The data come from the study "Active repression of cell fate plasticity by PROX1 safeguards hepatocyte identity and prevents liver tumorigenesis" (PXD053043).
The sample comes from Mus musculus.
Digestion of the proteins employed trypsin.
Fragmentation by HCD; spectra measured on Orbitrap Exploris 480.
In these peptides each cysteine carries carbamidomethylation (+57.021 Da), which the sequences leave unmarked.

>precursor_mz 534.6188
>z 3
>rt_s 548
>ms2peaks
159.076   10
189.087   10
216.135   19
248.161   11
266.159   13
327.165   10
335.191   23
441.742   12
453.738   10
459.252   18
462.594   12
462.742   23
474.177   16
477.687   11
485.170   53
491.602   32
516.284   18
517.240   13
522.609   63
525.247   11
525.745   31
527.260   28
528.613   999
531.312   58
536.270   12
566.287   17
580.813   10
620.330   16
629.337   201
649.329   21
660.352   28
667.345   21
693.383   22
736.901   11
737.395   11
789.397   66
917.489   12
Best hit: ESKPAATKEEPVSTK
Certainty: secure, 99%
Modified residues: none | Chemical formula: C68H116N18O26 | Explained intensity: 86% | Bond coverage: 10 of 14 | Residues the ladder does not order: A5-T7, P11-V12, T14-K15
Explained peaks:
248.161: y2
335.191: y3
531.312: y5
266.159: y5^2+
660.352: y6
789.397: y7
917.489: y8
459.252: y8^2+
580.813: y11^2+
629.337: y12^2+
693.383: y13^2+
462.594: y13^3+
736.901: y14^2+
491.602: y14^3+
536.270: b10^2+
620.330: y12-H2O^2+
327.165: b3-H2O
566.287: b6-H2O
667.345: b7-H2O
462.742: b9-H2O^2+
527.260: b10-H2O^2+
189.087: a2
528.613: p-H2O^3+
216.135: SK internal